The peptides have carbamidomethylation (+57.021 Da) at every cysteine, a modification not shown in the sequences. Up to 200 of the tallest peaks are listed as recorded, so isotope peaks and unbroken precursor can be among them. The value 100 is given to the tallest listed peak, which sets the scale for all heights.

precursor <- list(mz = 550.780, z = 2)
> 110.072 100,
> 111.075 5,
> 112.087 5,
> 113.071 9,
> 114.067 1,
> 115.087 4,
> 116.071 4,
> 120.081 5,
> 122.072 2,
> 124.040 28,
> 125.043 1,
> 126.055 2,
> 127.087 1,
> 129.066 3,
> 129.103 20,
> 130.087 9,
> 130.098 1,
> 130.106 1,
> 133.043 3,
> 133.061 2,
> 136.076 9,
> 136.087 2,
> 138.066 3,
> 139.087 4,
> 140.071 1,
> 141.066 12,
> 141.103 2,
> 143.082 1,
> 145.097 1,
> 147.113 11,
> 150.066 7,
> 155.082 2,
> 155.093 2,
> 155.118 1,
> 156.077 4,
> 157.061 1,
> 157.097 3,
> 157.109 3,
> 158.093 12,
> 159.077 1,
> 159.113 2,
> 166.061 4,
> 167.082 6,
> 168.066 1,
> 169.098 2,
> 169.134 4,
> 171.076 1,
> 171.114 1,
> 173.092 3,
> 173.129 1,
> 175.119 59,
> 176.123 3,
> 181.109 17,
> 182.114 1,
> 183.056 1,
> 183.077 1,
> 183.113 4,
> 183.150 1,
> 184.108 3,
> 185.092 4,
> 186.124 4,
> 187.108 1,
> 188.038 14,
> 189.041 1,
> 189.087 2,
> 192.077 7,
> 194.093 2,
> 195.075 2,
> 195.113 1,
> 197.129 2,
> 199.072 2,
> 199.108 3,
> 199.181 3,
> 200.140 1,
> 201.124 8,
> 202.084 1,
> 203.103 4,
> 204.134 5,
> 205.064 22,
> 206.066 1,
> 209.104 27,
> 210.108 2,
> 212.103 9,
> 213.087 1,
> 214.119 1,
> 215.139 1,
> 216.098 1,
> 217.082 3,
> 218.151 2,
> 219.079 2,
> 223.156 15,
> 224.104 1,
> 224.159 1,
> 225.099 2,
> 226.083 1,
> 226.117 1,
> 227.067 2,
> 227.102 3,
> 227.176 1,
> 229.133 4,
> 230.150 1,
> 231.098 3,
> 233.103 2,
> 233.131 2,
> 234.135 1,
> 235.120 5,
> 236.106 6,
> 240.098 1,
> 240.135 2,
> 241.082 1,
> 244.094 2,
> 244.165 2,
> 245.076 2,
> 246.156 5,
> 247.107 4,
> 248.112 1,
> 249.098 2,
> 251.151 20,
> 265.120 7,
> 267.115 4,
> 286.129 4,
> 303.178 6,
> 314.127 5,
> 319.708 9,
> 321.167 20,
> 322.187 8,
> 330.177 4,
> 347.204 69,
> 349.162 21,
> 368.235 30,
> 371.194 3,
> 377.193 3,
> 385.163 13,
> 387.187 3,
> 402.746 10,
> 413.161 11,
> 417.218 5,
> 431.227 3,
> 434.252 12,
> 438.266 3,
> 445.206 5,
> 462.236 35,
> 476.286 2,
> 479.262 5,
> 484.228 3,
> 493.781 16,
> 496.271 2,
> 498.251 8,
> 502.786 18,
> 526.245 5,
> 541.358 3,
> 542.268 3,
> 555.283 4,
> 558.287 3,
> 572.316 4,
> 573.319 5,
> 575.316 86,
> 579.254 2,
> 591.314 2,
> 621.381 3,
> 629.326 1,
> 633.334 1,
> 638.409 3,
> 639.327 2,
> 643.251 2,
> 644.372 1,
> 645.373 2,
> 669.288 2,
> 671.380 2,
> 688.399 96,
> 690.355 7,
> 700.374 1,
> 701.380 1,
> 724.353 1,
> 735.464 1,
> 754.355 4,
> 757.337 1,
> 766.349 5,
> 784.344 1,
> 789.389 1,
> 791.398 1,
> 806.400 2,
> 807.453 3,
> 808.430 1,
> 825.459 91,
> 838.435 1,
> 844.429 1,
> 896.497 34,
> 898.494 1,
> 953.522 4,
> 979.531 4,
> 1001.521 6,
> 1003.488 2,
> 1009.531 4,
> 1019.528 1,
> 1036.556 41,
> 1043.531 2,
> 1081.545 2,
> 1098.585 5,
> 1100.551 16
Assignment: GM(+15.99)AHLLDTAR [almost certain]
Modifications: oxidation on M2; Explained intensity: 60%; Bonds covered: 9 of 9; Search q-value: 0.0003
Peak labels:
Imm-H	110.072
Imm-H isotope	111.075
Imm-R-NH3	112.087
b2-CH4SO	141.066
internal-TA-CO	145.097
internal-TA-H2O	155.082
y1-H2O	157.109
y1-NH3	158.093
internal-TA	173.092
y1	175.119
y1 isotope	176.123
internal-AH-CO	181.109
internal-AH-CO isotope	182.114
internal-DT-CO	189.087
internal-DT-H2O	199.072
internal-LL-CO	199.181
b2	205.064
b2 isotope	206.066
internal-AH	209.104
internal-AH isotope	210.108
b3-CH4SO	212.103
internal-DT	217.082
internal-M(+15.99)A	219.079
internal-HL-CO	223.156
internal-HL-CO isotope	224.159
internal-LL	227.176
y2-NH3	229.133
y2	246.156
internal-HL	251.151
internal-AHL	322.187
y3-NH3	330.177
y3	347.204
b4-CH4SO	349.162
a4	385.163
b4	413.161
y4-NH3	445.206
y4	462.236
internal-HLLD	479.262
a5	498.251
b5	526.245
precursor-NH3^2	542.268
y5-NH3	558.287
y5	575.316
b6	639.327
y6-NH3	671.380
y6	688.399
b7-CH4SO	690.355
b7	754.355
y7-H2O	807.453
y7-NH3	808.430
y7	825.459
y8	896.497
y9-CH4SO	979.531
y9	1043.531
precursor	1100.551

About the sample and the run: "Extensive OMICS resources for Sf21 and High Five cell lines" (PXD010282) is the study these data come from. The study covers Spodoptera frugiperda and Trichoplusia ni. The sample: strain: Sf21; material: cells; extract: tryptic peptides, high pH reversed-phase prefractionated; method: MaxQuant Andromeda peak list, HCD FTMS. Digestion was done with trypsin. Fragment m/z values are singly charged equivalents where a charge could be assigned, and as recorded otherwise.